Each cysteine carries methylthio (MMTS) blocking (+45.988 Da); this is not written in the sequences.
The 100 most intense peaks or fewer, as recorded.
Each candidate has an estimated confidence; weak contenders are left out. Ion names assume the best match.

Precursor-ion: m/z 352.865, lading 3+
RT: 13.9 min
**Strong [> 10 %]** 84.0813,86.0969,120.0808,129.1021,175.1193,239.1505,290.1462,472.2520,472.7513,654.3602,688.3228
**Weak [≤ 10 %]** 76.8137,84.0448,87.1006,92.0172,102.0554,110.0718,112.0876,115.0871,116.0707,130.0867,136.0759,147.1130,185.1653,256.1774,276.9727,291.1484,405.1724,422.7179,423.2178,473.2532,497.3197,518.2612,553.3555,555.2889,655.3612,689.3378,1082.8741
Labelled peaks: 175.1193 y1, 290.1462 y2, 405.1724 y3, 688.3228 y6, 422.7179 y7^2, 472.2520 y8^2, 185.1653 a2, 256.1774 int. VR, 86.0969 imm. L/I, 112.0876 imm. R-NH3, 87.1006 imm. L/I+i, 291.1484 y2+i, 423.2178 y7^2+i, 472.7513 y8^2+i, 473.2532 y8^2+2i
Putative IDs:
#1 IVRPSVDDR 99%
Chemical formula: C44H77N15O15 | Share of listed intensity explained: 60% | Bonds covered: 6 of 8 | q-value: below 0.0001 | Measured neutral mass: 1055.573 Da | Order taken from the database: P4-V6

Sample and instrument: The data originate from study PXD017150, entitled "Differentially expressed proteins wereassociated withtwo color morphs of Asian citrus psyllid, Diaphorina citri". The sample comes from Diaphorina citri. The study compares protein profiles of blue and non-blue (gray and yellow) color morphs of the Asian citrus psyllid, which differ in flight capacity and in how efficiently they transmit the Huanglongbing-associated bacterium. It also asks how infection with that bacterium changes the abundance of immunity-related proteins in each morph. The protease used was trypsin. Spectra were acquired on Q Exactive.